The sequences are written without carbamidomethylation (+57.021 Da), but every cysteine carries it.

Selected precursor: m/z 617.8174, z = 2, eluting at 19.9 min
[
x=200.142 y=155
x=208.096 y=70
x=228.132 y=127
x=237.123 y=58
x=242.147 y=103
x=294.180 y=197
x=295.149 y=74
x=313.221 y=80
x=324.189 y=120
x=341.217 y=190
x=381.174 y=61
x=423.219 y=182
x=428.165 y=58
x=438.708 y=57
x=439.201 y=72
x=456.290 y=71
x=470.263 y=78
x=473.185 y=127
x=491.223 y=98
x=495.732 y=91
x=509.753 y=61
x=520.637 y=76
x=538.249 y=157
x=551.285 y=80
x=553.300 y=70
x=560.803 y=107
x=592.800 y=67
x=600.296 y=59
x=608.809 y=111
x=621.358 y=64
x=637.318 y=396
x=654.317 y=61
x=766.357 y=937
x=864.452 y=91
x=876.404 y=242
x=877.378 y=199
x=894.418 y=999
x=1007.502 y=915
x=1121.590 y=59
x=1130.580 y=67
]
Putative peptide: NLLQEVDEFK (0.99)
Modified residues: none | Calculated monoisotopic mass: 1233.6241 Da | Precursor mass error: -3.1 ppm | Share of listed intensity explained: 75% | Backbone bonds with an ion: 7 of 9 | Protein match: MICOS complex subunit MIC60 (MIC60, P36112) | Location: 230-239 | Neutral mass: 1233.620 Da | Residues whose order the peaks leave open: N1-L2, F9-K10
Labelled peaks:
[
x=200.142 y=155 (a2)
x=208.096 y=70 (unknown)
x=228.132 y=127 (b2)
x=237.123 y=58 (unknown)
x=242.147 y=103 (internal LQ)
x=294.180 y=197 (y2)
x=295.149 y=74 (unknown)
x=313.221 y=80 (a3)
x=324.189 y=120 (b3-NH3)
x=341.217 y=190 (b3)
x=381.174 y=61 (unknown)
x=423.219 y=182 (y3)
x=428.165 y=58 (unknown)
x=438.708 y=57 (y7-H2O^2)
x=439.201 y=72 (y7-NH3^2)
x=456.290 y=71 (unknown)
x=470.263 y=78 (unknown)
x=473.185 y=127 (internal EVDE)
x=491.223 y=98 (unknown)
x=495.732 y=91 (unknown)
x=509.753 y=61 (unknown)
x=520.637 y=76 (unknown)
x=538.249 y=157 (y4)
x=551.285 y=80 (unknown)
x=553.300 y=70 (unknown)
x=560.803 y=107 (unknown)
x=592.800 y=67 (unknown)
x=600.296 y=59 (unknown)
x=608.809 y=111 (p-H2O^2)
x=621.358 y=64 (unknown)
x=637.318 y=396 (y5)
x=654.317 y=61 (unknown)
x=766.357 y=937 (y6)
x=864.452 y=91 (unknown)
x=876.404 y=242 (y7-H2O)
x=877.378 y=199 (unknown)
x=894.418 y=999 (y7)
x=1007.502 y=915 (y8)
x=1121.590 y=59 (unknown)
x=1130.580 y=67 (unknown)
]

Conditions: The sample was sourced from Saccharomyces cerevisiae. Conditions of this sample: strain: BY4741; material: isolated vacuoles; genotype: vps35 deletion; time: stationary phase. Peptides were produced with trypsin as the protease. For these measurements the instrument was timsTOF Pro.